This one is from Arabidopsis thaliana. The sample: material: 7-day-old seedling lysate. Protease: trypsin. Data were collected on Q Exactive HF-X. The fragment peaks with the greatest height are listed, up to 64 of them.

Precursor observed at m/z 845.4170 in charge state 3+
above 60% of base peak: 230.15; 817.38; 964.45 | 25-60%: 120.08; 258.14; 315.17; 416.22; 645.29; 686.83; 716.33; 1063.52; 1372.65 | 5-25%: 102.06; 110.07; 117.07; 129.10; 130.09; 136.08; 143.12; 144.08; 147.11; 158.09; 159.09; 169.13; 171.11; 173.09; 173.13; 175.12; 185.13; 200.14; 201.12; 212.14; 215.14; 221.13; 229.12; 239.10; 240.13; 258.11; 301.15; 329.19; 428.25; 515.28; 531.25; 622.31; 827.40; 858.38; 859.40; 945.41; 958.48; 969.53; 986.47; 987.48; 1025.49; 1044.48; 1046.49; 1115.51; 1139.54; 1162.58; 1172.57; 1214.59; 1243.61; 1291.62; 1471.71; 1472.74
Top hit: [+57.0215]-SLGISPFHEFAEVVFTANDSGPR (confidence 70%); or something unlisted (confidence 30%)
Labelled peaks: 102.06 [Imm-E], 110.07 [Imm-H], 117.07 [a1], 120.08 [Imm-F], 143.12 [int(LG-CO)], 158.09 [y1-NH3], 171.11 [int(LG)], 173.09 [int(TA)], 173.13 [int(IS-CO)], 175.12 [y1], 201.12 [int(IS)], 229.12 [int(EV)], 230.15 [a2], 240.13 [b2-H2O], 258.14 [b2], 315.17 [b3], 329.19 [y3], 416.22 [y4], 428.25 [b4], 515.28 [b5], 531.25 [y5], 622.31 [b11^2], 645.29 [y6], 686.83 [b12^2], 716.33 [y7], 817.38 [y8], 964.45 [y9], 1025.49 [b9], 1046.49 [y10-NH3], 1063.52 [y10], 1162.58 [y11], 1172.57 [b10], 1243.61 [b11], 1291.62 [y12], 1372.65 [b12], 1471.71 [b13]